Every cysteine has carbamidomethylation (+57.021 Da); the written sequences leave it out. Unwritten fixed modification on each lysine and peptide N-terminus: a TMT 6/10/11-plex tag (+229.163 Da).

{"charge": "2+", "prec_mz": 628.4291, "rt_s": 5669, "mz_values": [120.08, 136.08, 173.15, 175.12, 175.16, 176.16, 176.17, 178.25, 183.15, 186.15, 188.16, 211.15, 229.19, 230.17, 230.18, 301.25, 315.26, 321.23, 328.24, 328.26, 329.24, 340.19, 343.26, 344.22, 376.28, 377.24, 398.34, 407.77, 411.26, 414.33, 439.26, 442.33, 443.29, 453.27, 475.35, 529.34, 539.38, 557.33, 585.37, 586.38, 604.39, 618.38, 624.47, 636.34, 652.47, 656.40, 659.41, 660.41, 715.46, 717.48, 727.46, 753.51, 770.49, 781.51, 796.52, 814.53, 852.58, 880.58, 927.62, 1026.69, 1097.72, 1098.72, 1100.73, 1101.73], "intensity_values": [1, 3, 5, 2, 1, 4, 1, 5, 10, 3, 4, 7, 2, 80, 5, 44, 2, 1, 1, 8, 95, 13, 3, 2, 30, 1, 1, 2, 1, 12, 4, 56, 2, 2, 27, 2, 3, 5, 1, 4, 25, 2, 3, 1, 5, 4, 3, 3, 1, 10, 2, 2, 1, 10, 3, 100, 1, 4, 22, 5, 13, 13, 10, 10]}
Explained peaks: 814.53: y5 | 329.24: b1 | 230.17: intact tag | 442.33: b2 | 301.25: a1 | 376.28: y1 | 475.35: y2 | 604.39: y3 | 927.62: y6 | 340.19: internal PIE | 414.33: a2 | 717.48: y4 | 781.51: b5 | 183.15: internal IP-CO | 211.15: internal IP | 652.47: b4 | 439.26: internal PIEV | 586.38: y3-H2O | 880.58: b6 | 796.52: y5-H2O | 624.47: a4 | 539.38: b3 | 453.27: internal IPIE | 753.51: a5 | 407.77: y5^2 | 852.58: a6
Best candidate: VIPIEVK (near certain)
Modifications: only the fixed ones | Elemental formula: C54[13C]8H108N10[15N]2O14 | Cleavages seen: 6 of 6 | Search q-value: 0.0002 | From protein: ATPase (Dhaf_3692, B8FR21) | Position in protein: 376-382 | Observed mass: 1254.844 Da | Stretches of unproven order: none

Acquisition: In terms of species, the sample is from Desulfitobacterium hafniense DCB-2. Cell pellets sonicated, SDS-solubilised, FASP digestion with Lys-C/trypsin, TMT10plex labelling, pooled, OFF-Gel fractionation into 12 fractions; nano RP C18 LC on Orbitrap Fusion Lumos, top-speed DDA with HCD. Sample conditions: strain: DCB-2; material: cells; extract: OFF-Gel peptide fraction; fraction: 07. Peptides were produced with trypsin as the protease. Fragmentation: HCD; instrument: Orbitrap Fusion Lumos.